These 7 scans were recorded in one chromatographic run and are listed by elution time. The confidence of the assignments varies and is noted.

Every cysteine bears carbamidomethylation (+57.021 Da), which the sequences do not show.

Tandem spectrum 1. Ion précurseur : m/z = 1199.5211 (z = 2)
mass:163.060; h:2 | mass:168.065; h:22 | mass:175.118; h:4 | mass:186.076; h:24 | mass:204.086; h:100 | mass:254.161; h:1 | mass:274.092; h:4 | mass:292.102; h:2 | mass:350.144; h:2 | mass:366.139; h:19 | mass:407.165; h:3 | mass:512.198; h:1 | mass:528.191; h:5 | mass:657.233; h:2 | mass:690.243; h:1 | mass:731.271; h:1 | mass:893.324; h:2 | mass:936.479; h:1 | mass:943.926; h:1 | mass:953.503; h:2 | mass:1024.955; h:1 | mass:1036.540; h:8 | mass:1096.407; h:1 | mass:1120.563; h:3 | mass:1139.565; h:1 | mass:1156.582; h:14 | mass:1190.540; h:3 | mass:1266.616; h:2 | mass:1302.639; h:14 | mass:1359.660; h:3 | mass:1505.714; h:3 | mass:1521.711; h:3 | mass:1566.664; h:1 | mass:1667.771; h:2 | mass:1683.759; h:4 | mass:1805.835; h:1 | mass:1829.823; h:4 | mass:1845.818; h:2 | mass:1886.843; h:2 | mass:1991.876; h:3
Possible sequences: no reliable match

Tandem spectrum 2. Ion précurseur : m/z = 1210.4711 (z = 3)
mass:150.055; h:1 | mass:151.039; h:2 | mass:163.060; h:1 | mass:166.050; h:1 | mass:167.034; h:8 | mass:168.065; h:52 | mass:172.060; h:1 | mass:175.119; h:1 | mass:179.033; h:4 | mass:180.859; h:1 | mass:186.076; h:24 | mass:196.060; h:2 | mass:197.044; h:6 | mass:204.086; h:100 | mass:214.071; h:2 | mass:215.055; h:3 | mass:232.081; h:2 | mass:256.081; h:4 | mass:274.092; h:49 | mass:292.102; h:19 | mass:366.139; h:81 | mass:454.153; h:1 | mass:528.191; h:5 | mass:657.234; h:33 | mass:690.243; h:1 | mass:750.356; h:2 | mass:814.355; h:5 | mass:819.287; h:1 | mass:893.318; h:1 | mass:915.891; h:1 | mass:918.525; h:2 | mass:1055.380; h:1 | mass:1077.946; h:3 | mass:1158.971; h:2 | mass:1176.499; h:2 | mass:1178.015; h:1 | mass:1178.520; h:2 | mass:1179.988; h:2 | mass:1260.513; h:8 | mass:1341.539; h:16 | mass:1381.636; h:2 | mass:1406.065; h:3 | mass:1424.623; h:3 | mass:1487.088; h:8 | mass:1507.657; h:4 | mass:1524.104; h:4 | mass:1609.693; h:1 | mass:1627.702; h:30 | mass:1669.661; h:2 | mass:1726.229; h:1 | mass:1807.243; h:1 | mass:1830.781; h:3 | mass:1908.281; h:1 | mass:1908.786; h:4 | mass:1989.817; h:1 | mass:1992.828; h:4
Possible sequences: no confident match

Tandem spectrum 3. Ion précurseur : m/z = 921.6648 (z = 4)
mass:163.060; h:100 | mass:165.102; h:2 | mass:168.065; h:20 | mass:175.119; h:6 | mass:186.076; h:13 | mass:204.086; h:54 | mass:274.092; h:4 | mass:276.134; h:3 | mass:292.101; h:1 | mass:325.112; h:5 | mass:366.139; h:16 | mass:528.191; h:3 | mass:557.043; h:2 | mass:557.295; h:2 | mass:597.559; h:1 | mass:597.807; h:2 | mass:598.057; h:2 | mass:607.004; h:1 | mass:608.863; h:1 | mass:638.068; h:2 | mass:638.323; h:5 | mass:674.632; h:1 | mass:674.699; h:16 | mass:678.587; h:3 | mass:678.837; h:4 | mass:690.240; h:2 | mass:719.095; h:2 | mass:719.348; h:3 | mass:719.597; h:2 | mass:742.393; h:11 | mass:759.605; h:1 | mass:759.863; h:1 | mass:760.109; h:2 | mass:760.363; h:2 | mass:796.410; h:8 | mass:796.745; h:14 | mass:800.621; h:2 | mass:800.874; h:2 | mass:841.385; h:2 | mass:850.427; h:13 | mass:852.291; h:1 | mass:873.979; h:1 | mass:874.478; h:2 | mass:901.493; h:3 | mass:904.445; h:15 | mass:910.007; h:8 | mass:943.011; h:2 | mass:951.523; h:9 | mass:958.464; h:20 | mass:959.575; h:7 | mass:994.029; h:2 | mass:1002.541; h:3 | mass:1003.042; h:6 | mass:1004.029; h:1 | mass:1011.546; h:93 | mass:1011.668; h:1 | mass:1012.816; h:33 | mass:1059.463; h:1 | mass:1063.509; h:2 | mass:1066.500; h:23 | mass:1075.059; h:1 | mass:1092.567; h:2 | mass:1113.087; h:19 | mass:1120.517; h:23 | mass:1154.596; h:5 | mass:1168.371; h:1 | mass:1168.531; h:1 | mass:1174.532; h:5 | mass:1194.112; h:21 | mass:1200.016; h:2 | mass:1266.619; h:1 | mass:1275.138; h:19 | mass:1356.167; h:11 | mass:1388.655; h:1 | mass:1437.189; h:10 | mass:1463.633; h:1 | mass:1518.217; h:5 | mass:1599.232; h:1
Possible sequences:
  FQVNNTRPPHVQLLR, glycosylated (about 1865 Da of glycan, composition uncertain) [highly likely, 90%]
Fragment ions: {"1011.546": "Y1(2+)", "204.086": "HexNAc", "1194.112": "Y3(2+)", "168.065": "HexNAc-2H2O", "1275.138": "Y4(2+)", "1113.087": "Y2(2+)", "366.139": "HexHexNAc", "674.699": "Y1(3+)", "904.445": "Y5(3+)", "796.745": "Y3(3+)+i", "850.427": "Y4(3+)", "186.076": "HexNAc-H2O", "1356.167": "Y5(2+)", "742.393": "Y2(3+)", "796.410": "Y3(3+)", "910.007": "Y0(2+)", "959.575": "y8", "175.119": "y1", "638.323": "Y4(4+)+i", "678.837": "Y5(4+)+i", "528.191": "Hex2HexNAc", "276.134": "b2", "678.587": "Y5(4+)", "638.068": "Y4(4+)", "557.295": "Y2(4+)+i", "597.807": "Y3(4+)+i", "598.057": "Y3(4+)+2i", "557.043": "Y2(4+)", "607.004": "Y0(3+)", "597.559": "Y3(4+)", "608.863": "y10(2+)"}

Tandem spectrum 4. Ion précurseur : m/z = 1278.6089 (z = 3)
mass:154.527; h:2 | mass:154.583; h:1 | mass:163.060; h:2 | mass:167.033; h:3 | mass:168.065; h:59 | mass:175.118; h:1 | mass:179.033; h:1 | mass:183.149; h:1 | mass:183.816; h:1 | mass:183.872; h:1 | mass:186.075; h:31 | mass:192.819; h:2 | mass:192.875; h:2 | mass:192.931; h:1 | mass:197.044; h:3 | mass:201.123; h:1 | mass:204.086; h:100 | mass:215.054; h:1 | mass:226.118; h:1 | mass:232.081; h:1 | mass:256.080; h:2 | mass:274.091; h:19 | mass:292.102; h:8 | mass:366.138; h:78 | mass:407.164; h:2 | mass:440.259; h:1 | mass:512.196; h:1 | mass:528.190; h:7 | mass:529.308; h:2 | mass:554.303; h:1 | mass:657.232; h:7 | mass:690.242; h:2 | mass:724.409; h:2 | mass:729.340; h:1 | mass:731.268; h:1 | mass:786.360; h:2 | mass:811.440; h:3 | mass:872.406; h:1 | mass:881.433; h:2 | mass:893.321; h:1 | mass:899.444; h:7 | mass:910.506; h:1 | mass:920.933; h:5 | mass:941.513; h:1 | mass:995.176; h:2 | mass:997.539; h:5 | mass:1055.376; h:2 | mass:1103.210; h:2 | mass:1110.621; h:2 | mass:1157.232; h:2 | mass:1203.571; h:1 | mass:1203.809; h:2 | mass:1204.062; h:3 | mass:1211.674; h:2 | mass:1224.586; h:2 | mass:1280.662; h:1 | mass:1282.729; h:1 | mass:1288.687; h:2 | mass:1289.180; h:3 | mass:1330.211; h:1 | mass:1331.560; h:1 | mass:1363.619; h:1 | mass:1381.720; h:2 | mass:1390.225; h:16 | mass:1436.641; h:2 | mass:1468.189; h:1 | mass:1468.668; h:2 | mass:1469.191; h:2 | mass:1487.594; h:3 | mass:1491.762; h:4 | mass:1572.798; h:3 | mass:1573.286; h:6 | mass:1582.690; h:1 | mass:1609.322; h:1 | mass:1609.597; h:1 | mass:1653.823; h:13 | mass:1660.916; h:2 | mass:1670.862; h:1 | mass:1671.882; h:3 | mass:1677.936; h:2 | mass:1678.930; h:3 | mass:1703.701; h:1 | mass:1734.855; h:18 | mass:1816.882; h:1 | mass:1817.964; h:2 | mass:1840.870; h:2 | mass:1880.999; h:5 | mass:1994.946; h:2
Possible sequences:
  GVVTDEQGIPIANATISVSGINHGVK plus an N-glycan near 1257 Da; its composition is open [highly likely, 90%]
Fragment ions: {"204.086": "HexNAc", "366.138": "HexHexNAc", "168.065": "HexNAc-2H2O", "186.075": "HexNAc-H2O", "1734.855": "Y5(2+)", "1390.225": "Y1(2+)", "1653.823": "Y4(2+)", "899.444": "b9", "528.190": "Hex2HexNAc", "997.539": "y10", "1491.762": "Y2(2+)", "1289.180": "Y0(2+)+i", "811.440": "y8", "1678.930": "y17+i", "1572.798": "Y3(2+)", "786.360": "b8", "1677.936": "y17", "881.433": "b9-18", "1211.674": "y12", "1288.687": "Y0(2+)", "1110.621": "y11", "724.409": "y7", "440.259": "y4", "910.506": "y9", "554.303": "y5", "729.340": "b7", "201.123": "internal-VT"}

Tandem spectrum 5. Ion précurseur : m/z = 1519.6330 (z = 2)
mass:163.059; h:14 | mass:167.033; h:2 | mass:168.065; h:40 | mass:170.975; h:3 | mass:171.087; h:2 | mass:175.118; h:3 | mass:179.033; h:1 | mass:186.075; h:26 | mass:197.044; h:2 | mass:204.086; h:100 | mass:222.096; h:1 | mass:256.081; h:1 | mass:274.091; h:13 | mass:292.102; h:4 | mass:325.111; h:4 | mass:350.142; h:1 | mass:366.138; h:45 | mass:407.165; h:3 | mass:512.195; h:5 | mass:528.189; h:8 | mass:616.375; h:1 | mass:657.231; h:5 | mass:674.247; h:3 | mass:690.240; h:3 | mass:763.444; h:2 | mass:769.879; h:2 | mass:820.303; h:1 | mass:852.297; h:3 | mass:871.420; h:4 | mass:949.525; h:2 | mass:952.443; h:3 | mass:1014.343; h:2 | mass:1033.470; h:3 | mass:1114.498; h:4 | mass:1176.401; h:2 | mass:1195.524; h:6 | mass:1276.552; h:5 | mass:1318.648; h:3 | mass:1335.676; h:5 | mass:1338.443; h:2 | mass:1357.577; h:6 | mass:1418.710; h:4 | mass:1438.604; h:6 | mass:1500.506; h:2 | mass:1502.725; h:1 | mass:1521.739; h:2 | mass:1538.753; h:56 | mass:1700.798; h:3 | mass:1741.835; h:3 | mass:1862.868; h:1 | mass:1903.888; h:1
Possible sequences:
  ANNSWFQSILR plus an N-glycan near 1703 Da; its composition is open [highly likely, 90%]
Fragment ions: {"204.086": "HexNAc", "1538.753": "Y1", "366.138": "HexHexNAc", "168.065": "HexNAc-2H2O", "186.075": "HexNAc-H2O", "528.189": "Hex2HexNAc", "1335.676": "Y0", "1114.498": "Y5(2+)", "871.420": "Y2(2+)", "1033.470": "Y4(2+)", "175.118": "y1", "1741.835": "Y2", "952.443": "Y3(2+)", "769.879": "Y1(2+)", "763.444": "y6", "949.525": "y7", "616.375": "y5", "1903.888": "Y3"}

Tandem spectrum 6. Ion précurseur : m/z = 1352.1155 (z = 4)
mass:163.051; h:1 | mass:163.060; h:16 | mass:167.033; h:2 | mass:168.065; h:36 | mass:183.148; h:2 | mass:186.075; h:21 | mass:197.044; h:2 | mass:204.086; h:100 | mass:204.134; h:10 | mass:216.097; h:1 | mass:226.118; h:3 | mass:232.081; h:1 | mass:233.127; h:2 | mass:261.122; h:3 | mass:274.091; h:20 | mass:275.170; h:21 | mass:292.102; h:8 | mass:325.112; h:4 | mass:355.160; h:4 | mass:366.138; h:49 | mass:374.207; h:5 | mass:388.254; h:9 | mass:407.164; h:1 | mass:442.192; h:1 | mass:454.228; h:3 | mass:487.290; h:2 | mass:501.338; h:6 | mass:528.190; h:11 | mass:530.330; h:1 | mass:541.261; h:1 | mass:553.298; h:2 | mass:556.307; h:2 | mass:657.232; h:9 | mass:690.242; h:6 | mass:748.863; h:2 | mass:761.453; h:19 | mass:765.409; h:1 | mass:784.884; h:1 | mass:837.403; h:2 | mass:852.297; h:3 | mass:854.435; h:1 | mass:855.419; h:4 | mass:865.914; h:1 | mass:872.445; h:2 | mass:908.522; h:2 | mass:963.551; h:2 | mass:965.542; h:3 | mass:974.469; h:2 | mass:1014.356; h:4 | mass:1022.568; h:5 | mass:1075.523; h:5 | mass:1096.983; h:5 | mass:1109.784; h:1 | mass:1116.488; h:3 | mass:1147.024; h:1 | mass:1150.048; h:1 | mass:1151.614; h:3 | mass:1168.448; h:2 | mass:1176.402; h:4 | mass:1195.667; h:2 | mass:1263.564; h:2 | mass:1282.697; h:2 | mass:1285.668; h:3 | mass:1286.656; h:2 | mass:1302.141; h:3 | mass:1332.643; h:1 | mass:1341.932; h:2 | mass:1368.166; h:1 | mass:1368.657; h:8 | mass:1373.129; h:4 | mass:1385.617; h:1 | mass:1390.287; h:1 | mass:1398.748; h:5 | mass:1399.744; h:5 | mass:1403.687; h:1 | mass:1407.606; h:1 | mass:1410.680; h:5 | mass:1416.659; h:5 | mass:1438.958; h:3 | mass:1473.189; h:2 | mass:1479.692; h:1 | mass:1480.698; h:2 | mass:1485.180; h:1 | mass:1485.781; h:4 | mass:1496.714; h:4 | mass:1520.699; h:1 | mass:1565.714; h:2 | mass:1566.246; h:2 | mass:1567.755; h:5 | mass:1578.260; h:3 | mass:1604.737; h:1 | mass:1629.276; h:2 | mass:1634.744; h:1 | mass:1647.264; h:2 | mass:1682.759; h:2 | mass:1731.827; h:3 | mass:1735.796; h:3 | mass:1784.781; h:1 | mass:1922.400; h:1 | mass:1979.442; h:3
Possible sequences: no reliable match

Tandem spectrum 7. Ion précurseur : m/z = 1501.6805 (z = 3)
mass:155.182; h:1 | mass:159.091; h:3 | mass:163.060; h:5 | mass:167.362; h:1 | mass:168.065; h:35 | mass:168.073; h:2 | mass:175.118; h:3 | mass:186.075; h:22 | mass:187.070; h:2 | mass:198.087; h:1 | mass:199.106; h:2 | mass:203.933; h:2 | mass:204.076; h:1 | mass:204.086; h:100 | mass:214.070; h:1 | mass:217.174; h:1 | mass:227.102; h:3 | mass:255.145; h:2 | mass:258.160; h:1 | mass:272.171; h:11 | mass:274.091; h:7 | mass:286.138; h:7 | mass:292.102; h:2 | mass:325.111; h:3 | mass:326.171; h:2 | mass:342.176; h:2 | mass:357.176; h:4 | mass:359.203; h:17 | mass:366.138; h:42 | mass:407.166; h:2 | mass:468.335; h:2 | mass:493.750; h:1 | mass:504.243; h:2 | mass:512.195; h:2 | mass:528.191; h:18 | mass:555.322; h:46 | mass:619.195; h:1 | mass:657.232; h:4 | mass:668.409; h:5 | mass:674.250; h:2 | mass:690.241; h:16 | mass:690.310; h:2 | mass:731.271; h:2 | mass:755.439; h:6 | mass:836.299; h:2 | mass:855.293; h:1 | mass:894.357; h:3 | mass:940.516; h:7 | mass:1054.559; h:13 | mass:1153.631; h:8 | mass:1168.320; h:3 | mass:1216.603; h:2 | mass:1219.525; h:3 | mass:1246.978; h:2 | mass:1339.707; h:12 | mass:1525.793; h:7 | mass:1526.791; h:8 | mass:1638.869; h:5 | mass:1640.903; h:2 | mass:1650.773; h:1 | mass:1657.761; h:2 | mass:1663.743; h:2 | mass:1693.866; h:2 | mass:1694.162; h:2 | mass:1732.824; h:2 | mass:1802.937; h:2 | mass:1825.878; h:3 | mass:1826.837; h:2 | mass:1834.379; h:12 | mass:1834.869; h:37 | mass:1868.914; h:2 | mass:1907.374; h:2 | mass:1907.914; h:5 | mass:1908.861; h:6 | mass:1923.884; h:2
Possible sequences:
  DAVAFTCEPEVQNTTYLWWVNGQSLPVSPR plus an N-glycan near 1038 Da; its composition is open [highly likely, 90%]
Fragment ions: {"204.086": "HexNAc", "555.322": "y5", "366.138": "HexHexNAc", "1834.869": "Y1(2+)+i", "168.065": "HexNAc-2H2O", "186.075": "HexNAc-H2O", "528.191": "Hex2HexNAc", "359.203": "y3", "1054.559": "y10", "1834.379": "Y1(2+)", "1339.707": "y12", "272.171": "y2", "1526.791": "y13+i", "1153.631": "y11", "940.516": "y9", "1525.793": "y13", "286.138": "b3", "755.439": "y7", "1638.869": "y14", "668.409": "y6", "357.176": "b4", "175.118": "y1", "894.357": "b8", "1219.525": "b11", "227.102": "internal-EP", "159.091": "W immonium", "1732.824": "Y0(2+)", "199.106": "internal-EP-28", "512.195": "HexHexNAcFuc", "255.145": "y2-17", "187.070": "b2", "326.171": "internal-PEV", "504.243": "b5", "342.176": "y3-17"}

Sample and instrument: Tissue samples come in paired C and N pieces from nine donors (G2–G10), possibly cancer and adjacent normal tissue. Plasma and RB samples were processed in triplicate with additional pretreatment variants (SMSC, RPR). Proteolytic enzyme: trypsin. Precursor fragmentation: HCD.